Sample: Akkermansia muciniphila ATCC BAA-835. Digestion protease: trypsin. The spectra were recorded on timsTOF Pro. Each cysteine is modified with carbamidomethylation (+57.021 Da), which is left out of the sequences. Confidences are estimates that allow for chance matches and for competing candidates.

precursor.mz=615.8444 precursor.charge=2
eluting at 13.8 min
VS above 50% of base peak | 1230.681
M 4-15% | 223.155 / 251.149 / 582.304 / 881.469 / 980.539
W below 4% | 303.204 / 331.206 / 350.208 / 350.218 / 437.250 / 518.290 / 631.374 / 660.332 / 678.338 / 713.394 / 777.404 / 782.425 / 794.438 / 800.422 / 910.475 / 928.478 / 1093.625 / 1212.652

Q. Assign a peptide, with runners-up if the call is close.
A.
- HIVSYLSQVGK, 0.99

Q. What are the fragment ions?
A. 223.155 = a2+ | 251.149 = b2+ | 303.204 = y3+ | 350.218 = b3+ | 437.250 = b4+ | 518.290 = y5+ | 582.304 = b5-H2O+ | 631.374 = y6+ | 713.394 = b6+ | 777.404 = y7-NH3+ | 782.425 = b7-H2O+ | 794.438 = y7+ | 800.422 = b7+ | 881.469 = y8+ | 910.475 = b8-H2O+ | 928.478 = b8+ | 980.539 = y9+ | 1093.625 = y10+ | 1230.681 = prec+

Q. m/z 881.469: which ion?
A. The peak at m/z 881.469 comes from y8+, that is, the last 8 residues (SYLSQVGK), charge 1+.